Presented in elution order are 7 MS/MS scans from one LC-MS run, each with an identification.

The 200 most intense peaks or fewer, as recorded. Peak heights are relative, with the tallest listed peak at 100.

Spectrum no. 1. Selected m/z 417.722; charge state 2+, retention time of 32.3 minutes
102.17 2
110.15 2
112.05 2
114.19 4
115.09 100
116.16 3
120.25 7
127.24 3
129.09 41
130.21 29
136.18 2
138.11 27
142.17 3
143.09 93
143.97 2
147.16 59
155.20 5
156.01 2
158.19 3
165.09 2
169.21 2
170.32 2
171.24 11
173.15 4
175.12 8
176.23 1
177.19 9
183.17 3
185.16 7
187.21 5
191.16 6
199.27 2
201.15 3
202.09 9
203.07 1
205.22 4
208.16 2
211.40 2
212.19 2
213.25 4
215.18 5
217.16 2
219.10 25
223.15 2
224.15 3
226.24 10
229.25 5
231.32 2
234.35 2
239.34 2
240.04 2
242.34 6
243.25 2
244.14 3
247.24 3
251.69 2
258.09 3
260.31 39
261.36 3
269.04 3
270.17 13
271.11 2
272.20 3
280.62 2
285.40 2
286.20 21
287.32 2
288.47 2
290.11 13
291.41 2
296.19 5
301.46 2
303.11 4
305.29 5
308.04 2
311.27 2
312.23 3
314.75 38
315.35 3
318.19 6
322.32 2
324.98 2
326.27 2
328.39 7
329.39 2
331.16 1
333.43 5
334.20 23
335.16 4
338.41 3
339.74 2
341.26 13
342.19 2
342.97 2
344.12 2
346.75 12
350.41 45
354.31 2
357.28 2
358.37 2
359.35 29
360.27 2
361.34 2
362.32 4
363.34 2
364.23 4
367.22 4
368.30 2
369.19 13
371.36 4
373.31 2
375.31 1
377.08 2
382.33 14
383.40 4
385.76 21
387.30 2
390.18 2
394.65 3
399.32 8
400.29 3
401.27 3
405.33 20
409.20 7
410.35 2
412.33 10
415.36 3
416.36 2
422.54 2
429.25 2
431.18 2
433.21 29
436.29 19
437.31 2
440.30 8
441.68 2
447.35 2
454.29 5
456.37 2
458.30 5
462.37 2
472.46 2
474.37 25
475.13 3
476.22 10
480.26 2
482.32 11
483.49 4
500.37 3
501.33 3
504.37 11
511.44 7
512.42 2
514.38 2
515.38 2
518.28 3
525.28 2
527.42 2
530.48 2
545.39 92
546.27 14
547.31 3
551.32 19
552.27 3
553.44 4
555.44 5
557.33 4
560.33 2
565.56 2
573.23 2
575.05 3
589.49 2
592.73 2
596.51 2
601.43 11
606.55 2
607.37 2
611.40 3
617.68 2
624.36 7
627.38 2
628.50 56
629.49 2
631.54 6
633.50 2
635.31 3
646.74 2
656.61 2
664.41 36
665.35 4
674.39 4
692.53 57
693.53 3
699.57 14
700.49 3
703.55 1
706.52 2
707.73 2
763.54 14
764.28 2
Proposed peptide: AAM(+15.99)ADVLK - 0.99
Molecular formula: C35H63N9O12S | Calculated monoisotopic mass: 833.4317 Da | Intensity explained: 40% | Bonds covered: 7 of 7
Ion assignments:
147.16: y1
260.31: y2
359.35: y3
474.37: y4
545.39: y5
692.53: y6
346.75: y6²⁺
763.54: y7
382.33: y7²⁺
143.09: b2
290.11: b3
476.22: b5
129.09: y1-H2O
341.26: y3-H2O
456.37: y4-H2O
527.42: y5-H2O
674.39: y6-H2O
272.20: b3-H2O
557.33: b6-H2O
115.09: a2
360.27: y3 isotope
546.27: y5 isotope
693.53: y6 isotope

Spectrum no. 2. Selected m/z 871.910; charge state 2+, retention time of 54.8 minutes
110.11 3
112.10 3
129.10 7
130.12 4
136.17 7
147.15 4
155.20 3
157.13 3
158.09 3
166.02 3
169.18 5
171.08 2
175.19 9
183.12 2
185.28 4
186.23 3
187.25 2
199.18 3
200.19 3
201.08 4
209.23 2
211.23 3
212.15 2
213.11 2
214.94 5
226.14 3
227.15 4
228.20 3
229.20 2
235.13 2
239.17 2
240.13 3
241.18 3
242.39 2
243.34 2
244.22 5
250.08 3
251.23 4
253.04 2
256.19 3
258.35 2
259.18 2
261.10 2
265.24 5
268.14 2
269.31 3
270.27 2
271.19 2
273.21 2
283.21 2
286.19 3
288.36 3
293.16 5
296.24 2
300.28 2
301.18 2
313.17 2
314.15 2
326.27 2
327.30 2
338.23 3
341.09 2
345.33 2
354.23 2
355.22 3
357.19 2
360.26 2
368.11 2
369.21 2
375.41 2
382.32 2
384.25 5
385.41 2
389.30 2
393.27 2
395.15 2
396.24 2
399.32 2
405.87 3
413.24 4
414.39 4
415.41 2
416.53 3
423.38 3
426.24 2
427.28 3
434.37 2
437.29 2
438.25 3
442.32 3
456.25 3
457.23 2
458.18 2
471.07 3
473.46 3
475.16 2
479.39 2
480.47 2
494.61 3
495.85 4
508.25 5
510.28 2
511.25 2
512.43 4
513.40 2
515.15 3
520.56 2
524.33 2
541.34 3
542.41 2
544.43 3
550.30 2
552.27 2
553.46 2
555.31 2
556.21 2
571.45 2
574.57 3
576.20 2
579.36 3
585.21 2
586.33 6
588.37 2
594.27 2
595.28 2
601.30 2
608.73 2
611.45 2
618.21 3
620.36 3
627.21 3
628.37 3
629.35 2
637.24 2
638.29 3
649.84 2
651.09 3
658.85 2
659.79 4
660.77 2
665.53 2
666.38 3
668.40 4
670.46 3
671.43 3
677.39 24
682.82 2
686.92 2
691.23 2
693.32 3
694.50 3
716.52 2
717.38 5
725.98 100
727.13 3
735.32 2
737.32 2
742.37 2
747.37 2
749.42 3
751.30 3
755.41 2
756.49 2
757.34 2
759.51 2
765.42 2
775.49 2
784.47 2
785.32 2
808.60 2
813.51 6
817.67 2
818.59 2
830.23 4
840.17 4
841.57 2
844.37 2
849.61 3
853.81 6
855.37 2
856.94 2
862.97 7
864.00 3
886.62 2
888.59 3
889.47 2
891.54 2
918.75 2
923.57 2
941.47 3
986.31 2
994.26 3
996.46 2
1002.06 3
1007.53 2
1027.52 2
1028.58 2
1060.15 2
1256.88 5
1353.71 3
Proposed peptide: YEPPGGNSQFSAAVYR - 0.99
Molecular formula: C78H111N21O25 | Calculated monoisotopic mass: 1741.8060 Da | Intensity explained: 26% | Bonds covered: 9 of 15
Ion assignments:
175.19: y1
338.23: y2
437.29: y3
508.25: y4
579.36: y5
666.38: y6
813.51: y7
1353.71: y13
677.39: y13²⁺
725.98: y14²⁺
293.16: b2
157.13: y1-H2O
923.57: y8-H2O
785.32: b8-NH3
265.24: a2

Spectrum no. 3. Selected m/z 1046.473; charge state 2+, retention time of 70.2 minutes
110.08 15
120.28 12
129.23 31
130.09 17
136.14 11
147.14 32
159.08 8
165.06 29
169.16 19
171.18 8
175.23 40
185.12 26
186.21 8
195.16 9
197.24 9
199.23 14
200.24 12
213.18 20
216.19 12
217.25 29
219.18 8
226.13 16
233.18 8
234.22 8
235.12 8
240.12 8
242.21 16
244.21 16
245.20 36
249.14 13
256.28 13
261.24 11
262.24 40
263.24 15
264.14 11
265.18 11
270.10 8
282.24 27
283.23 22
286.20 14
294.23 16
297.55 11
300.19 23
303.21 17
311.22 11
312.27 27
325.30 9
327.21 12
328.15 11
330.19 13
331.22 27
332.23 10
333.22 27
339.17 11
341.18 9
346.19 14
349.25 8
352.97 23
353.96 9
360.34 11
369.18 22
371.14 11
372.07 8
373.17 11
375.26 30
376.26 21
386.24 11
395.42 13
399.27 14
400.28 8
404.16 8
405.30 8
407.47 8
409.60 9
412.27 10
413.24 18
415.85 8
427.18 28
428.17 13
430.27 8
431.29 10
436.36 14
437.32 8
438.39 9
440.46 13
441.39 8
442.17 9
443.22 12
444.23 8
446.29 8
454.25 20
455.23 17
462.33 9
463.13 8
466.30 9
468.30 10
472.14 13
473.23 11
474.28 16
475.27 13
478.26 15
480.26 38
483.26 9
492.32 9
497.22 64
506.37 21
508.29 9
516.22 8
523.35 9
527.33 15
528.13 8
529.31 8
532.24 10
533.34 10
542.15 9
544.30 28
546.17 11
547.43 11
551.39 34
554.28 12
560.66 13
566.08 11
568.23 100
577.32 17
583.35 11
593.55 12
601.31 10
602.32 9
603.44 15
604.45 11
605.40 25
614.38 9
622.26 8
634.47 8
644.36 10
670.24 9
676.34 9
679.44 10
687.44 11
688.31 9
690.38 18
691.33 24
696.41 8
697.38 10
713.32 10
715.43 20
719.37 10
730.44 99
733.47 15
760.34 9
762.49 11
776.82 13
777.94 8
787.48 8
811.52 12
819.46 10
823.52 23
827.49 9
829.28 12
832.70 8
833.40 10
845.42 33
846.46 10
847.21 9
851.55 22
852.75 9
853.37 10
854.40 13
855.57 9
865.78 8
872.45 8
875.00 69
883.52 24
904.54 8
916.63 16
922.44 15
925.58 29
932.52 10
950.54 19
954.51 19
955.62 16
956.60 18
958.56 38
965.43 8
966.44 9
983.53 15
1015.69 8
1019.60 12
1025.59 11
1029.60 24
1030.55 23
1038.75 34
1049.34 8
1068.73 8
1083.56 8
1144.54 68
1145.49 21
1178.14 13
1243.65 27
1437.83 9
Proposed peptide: DPSATM(+15.99)YDQLTYSEVLDK - 0.90
Molecular formula: C90H138N20O35S | Calculated monoisotopic mass: 2090.9354 Da | Intensity explained: 12% | Bonds covered: 12 of 17
Ion assignments:
147.14: y1
262.24: y2
375.26: y3
474.28: y4
603.44: y5
690.38: y6
853.37: y7
954.51: y8
213.18: b2
300.19: b3
371.14: b4
472.14: b5
129.23: y1-H2O
195.16: b2-H2O
282.24: b3-H2O
454.25: b5-H2O
601.31: b6-H2O
185.12: a2
136.14: imm(Y)

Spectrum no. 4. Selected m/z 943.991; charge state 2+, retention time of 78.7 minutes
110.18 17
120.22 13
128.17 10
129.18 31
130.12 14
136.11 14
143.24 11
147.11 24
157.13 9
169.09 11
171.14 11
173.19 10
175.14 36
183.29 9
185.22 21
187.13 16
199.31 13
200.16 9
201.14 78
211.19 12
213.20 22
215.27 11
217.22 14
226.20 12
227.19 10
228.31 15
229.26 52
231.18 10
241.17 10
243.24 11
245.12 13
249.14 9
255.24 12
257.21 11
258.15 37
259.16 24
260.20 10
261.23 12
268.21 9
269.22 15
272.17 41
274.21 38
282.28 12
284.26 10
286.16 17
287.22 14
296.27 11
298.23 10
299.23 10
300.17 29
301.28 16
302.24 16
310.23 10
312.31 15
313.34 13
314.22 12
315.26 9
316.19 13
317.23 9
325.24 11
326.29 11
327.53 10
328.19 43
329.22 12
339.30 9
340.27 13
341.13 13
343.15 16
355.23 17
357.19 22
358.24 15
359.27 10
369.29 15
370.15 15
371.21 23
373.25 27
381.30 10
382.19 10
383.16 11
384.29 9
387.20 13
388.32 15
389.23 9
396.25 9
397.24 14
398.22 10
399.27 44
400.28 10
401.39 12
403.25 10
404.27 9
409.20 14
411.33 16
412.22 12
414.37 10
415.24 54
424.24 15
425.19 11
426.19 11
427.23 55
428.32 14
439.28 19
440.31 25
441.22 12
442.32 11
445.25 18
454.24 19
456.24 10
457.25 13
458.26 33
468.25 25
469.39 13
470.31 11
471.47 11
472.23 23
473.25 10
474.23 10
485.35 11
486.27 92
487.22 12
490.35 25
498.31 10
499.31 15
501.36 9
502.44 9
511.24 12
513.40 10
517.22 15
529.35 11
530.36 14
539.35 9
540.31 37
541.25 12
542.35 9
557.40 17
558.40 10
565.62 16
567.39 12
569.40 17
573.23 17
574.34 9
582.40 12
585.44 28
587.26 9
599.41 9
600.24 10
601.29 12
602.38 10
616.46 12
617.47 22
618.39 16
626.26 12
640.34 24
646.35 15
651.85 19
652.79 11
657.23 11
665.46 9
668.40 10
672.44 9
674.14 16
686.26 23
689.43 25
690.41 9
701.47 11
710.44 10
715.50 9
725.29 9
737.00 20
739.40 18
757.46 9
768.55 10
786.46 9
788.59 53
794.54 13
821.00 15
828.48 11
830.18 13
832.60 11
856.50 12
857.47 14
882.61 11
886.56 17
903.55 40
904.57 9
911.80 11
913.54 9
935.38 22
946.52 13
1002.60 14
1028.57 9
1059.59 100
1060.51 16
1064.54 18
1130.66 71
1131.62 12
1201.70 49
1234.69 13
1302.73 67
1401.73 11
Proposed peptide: DIADAVTAAGVDVAKSEVR - 0.99
Molecular formula: C79H135N23O30 | Calculated monoisotopic mass: 1885.9745 Da | Intensity explained: 33% | Bonds covered: 17 of 18
Ion assignments:
175.14: y1
274.21: y2
403.25: y3
490.35: y4
618.39: y5
689.43: y6
788.59: y7
903.55: y8
1002.60: y9
1059.59: y10
1130.66: y11
1201.70: y12
1302.73: y13
1401.73: y14
229.26: b2
300.17: b3
415.24: b4
486.27: b5
757.46: b8
828.48: b9
157.13: y1-H2O
257.21: y2-NH3
672.44: y6-NH3
211.19: b2-H2O
397.24: b4-H2O
468.25: b5-H2O
668.40: b7-H2O
739.40: b8-H2O
201.14: a2
272.17: a3
387.20: a4
458.26: a5
487.22: b5 isotope
690.41: y6 isotope
904.57: y8 isotope
1060.51: y10 isotope
1131.62: y11 isotope

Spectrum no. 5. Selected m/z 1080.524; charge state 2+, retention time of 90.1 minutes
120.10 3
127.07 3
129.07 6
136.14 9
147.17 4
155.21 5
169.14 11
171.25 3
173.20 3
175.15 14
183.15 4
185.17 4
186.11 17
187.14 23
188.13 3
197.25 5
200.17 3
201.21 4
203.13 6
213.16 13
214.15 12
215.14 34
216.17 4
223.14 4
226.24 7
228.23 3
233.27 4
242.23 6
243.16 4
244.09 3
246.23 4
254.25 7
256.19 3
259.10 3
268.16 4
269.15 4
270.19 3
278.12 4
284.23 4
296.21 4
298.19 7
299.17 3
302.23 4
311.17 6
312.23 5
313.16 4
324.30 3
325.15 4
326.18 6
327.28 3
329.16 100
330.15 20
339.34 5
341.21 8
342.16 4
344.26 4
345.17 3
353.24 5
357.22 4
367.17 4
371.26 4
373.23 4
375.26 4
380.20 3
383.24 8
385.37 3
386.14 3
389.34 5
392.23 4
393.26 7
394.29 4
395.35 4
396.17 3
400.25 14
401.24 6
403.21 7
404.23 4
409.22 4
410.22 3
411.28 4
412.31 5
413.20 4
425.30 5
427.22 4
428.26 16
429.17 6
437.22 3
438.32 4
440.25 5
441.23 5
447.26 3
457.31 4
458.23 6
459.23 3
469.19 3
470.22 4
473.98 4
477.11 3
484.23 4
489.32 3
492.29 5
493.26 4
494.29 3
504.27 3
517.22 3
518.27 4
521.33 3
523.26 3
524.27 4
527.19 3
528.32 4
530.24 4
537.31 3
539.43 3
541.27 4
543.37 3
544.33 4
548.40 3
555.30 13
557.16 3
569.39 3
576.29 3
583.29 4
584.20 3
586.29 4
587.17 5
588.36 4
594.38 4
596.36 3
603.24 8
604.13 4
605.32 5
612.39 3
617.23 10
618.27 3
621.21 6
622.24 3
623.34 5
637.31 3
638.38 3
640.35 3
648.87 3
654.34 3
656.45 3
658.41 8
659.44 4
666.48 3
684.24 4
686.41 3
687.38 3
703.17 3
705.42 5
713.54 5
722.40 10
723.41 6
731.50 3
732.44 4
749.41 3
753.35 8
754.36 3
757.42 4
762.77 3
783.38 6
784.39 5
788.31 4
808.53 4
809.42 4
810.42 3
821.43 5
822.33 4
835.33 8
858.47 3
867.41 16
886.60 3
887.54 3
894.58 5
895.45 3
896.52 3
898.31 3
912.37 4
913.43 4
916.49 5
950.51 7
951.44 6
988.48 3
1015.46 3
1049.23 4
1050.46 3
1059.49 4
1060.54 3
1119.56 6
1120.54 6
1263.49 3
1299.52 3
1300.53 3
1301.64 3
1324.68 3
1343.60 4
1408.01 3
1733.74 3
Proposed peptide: DVNVPDIGGDEVEVTEVM(+15.99)VK - 0.99
Molecular formula: C91H150N22O36S | Calculated monoisotopic mass: 2159.0304 Da | Intensity explained: 27% | Bonds covered: 13 of 19
Ion assignments:
147.17: y1
246.23: y2
393.26: y3
492.29: y4
722.40: y6
821.43: y7
950.51: y8
215.14: b2
329.16: b3
428.26: b4
640.35: b6
753.35: b7
867.41: b9
129.07: y1-H2O
228.23: y2-H2O
375.26: y3-H2O
311.17: b3-H2O
411.28: b4-NH3
623.34: b6-NH3
187.14: a2
400.25: a4
429.17: b4 isotope
754.36: b7 isotope

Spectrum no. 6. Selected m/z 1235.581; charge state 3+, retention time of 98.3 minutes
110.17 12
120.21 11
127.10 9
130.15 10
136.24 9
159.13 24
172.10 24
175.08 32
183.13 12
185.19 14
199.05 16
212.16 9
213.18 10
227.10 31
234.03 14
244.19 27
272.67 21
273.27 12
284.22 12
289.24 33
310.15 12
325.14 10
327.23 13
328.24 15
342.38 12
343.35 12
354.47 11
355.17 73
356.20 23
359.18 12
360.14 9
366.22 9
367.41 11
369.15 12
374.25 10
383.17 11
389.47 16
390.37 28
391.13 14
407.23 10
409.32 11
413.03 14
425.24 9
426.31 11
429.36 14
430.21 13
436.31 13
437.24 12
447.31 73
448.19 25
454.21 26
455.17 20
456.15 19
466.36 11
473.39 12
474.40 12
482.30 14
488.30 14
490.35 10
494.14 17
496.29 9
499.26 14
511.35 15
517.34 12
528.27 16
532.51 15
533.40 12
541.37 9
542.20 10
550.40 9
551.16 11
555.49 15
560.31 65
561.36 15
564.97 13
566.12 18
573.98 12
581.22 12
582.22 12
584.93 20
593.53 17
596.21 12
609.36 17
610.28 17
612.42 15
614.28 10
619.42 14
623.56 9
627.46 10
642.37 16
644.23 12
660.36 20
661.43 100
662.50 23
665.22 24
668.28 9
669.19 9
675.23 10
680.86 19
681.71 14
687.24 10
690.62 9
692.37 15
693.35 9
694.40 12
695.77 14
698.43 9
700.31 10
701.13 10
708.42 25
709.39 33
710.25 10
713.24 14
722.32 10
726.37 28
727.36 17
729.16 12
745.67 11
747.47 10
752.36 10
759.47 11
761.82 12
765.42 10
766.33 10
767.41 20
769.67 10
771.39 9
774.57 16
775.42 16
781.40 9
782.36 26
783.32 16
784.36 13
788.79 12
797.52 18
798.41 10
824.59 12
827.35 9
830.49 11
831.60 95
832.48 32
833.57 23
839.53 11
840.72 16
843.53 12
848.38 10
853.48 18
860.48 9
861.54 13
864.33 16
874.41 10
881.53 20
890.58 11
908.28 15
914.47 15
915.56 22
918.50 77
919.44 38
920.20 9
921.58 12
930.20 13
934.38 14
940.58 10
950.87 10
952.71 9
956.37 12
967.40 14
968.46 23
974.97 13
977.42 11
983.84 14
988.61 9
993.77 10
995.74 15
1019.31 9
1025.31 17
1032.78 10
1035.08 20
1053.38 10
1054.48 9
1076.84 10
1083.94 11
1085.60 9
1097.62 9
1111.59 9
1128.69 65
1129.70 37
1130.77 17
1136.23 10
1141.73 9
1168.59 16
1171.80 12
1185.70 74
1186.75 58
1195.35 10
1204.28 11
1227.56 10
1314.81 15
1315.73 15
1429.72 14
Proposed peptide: GNTPEQVPEHM(+15.99)ASLWGDYTFNEGPLSGLTLGTGGR - 0.90
Molecular formula: C161H242N44O55S | Calculated monoisotopic mass: 3703.7213 Da | Intensity explained: 32% | Bonds covered: 14 of 34
Ion assignments:
175.08: y1
289.24: y3
447.31: y5
560.31: y6
661.43: y7
774.57: y8
831.60: y9
918.50: y10
1128.69: y12
1185.70: y13
1314.81: y14
172.10: b2
499.26: b5
726.37: b7
708.42: b7-H2O
709.39: b7-NH3
110.17: imm(H)
120.21: imm(F)
159.13: imm(W)
448.19: y5 isotope
561.36: y6 isotope
662.50: y7 isotope
710.25: b7-NH3 isotope
727.36: b7 isotope
832.48: y9 isotope
919.44: y10 isotope
1129.70: y12 isotope
1186.75: y13 isotope
1315.73: y14 isotope

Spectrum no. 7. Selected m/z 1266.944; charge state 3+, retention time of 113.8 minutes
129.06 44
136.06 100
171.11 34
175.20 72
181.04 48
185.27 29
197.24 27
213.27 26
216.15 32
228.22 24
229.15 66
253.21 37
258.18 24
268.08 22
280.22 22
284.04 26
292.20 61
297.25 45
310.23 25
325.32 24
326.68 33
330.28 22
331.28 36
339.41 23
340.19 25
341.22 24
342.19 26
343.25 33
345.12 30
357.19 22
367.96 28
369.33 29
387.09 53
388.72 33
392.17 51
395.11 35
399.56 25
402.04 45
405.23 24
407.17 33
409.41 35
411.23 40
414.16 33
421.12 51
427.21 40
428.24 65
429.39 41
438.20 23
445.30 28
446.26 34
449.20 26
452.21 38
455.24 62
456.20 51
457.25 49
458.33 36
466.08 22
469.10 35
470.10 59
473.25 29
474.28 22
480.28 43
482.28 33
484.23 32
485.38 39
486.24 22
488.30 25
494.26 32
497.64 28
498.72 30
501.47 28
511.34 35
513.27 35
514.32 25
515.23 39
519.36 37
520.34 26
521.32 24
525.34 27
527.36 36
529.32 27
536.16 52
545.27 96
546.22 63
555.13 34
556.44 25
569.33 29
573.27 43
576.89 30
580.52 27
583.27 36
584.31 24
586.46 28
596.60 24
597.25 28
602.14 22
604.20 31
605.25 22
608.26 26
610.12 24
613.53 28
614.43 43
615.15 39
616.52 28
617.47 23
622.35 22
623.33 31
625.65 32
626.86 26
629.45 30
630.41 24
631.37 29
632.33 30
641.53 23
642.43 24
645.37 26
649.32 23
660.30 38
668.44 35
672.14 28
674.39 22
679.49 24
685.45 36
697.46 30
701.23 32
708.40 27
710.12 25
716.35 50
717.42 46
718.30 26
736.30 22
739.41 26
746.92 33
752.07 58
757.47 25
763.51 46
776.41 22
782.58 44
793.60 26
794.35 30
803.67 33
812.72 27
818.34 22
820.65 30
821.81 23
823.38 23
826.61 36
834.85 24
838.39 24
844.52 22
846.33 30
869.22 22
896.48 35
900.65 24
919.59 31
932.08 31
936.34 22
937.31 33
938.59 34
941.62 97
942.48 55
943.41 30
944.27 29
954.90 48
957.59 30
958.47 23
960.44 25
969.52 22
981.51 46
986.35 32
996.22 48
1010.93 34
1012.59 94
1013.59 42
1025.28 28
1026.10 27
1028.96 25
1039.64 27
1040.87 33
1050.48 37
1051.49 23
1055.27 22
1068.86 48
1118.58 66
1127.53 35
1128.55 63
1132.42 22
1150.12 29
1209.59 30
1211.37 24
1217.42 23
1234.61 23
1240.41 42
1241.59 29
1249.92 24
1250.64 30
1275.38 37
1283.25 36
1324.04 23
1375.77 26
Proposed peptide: IDYQESQWLASGWVVETAGDVSHLDAPALDELQR - 0.90
Molecular formula: C168H252N44O57 | Calculated monoisotopic mass: 3797.8173 Da | Intensity explained: 16% | Bonds covered: 15 of 33
Ion assignments:
175.20: y1
545.27: y4
660.30: y5
844.52: y7
941.62: y8
1012.59: y9
1127.53: y10
1068.86: y20²⁺
1211.37: y22²⁺
1283.25: y24²⁺
229.15: b2
392.17: b3
649.32: b5
736.30: b6
1050.48: b8
1234.61: b10
632.33: b5-NH3
708.40: a6
136.06: imm(Y)
942.48: y8 isotope
1013.59: y9 isotope
1051.49: b8 isotope

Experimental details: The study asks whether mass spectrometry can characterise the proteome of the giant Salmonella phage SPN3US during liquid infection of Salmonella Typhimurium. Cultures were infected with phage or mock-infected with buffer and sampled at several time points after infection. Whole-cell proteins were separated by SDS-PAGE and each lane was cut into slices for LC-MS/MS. Recorded for this sample: organism: Salmonella enterica serovar Typhimurium; material: cells; medium: M9CA medium with glucose. Digestion: trypsin. The mass spectrometer was Orbitrap Fusion Lumos. Fragment tolerance: 0.5 m/z.